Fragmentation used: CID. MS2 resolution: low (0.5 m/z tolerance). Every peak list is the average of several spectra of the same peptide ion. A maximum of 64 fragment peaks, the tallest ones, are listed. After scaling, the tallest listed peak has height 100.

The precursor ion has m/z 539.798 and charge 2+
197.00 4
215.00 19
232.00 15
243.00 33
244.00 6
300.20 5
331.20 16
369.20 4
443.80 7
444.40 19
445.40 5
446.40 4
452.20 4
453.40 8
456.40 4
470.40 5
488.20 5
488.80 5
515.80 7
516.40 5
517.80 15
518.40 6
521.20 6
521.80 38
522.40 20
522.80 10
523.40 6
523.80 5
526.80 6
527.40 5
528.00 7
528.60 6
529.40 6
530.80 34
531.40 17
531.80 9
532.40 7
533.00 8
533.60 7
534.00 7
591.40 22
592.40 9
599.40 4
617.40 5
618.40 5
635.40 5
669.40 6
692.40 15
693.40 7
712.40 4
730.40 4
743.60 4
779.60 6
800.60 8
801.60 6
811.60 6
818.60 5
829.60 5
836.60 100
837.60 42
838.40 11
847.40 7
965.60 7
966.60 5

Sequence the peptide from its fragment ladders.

The uncharged mass of the precursor at m/z 539.798 (2+) is 1077.581 Da.

y series, read from the C-terminus, beginning at water plus a proton (19.018):
y2 232.00: +212.98 = a gap, perhaps G + R, or N + V
y3 331.20: +99.20 = V
y4 444.40: +113.20 = L/I
y5 591.40: +147.00 = F
y6 692.40: +101.00 = T
y8 836.60: +144.20 = a gap, perhaps G + S
y9 965.60: +129.00 = E
From the end of the y ladder to the whole peptide (MH+): 112.99 = L/I

Beginning at a proton (1.007), read the b ions from the N-terminus:
b2 243.00: +241.99 = a gap, perhaps E + L/I, or K/Q + N
b3 300.20: +57.20 = G
b5 488.20: +188.00 = a gap, perhaps G + M, or S + T
b6 635.40: +147.20 = F
b8 847.40: +212.00 = a gap, perhaps D + P, or L/I + V
The gap from the last b ion to the whole peptide (MH+, less water) is 213.18, which corresponds to a gap, perhaps G + R, or N + V

From b 300.20, y 692.40 and the neutral mass: 87.00 = S

Combined: LEGSTFLV[212.98 Da]. These steps give only the mass of each gap. Each L may be isoleucine.

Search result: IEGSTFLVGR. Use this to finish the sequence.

The gap of 212.98 is GR, calculated 213.123.
Peptide mass: 1077.582 Da (calculated).

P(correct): 99%
Assignments:
215.00  a2 or y2-NH3
232.00  y2
243.00  b2
300.20  b3
331.20  y3
369.20  b4-H2O
444.40  y4
445.40  y4 isotope
488.20  b5
530.80  precursor-H2O 2+
591.40  y5
592.40  y5 isotope
617.40  b6-H2O
635.40  b6
692.40  y6
693.40  y6 isotope
730.40  b7-H2O
836.60  y8
837.60  y8 isotope
847.40  b8
965.60  y9
966.60  y9 isotope